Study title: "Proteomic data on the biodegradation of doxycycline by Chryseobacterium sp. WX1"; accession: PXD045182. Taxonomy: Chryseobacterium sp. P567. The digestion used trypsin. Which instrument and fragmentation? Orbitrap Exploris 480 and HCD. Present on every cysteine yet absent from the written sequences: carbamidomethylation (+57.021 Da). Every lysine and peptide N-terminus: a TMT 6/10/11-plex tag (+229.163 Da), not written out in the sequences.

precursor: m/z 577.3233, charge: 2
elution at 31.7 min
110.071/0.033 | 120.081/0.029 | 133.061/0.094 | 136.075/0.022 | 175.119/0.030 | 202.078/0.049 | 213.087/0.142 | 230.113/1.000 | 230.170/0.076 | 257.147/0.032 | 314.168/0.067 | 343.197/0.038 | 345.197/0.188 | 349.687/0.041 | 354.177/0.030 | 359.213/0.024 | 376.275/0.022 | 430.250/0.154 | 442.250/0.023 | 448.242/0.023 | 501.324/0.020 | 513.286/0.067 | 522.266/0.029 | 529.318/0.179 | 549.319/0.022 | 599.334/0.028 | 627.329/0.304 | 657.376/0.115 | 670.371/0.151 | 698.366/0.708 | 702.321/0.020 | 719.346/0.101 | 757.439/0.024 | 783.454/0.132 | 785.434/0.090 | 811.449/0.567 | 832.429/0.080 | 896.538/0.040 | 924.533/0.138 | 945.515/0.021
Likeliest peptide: DPANALLPN - very strong
Modified residues: only the fixed ones | Formula: C48[13C]4H85N12[15N]O16 | Share of listed intensity explained: 75% | Measured neutral mass: 1152.632 Da | Specificity: one end was not made by the enzyme | Residues whose order the peaks leave open: none
Labelled peaks: y1 at 133.06 | y2 at 230.11 | y3 at 343.20 | b1 at 345.20 | b2 at 442.25 | b3 at 513.29 | b4 at 627.33 | b5 at 698.37 | b6 at 811.45 | b7 at 924.53 | y2-NH3 at 213.09 | a4 at 599.33 | a5 at 670.37 | a6 at 783.45 | a7 at 896.54 | int(PANA) at 354.18 | whole tag at 230.17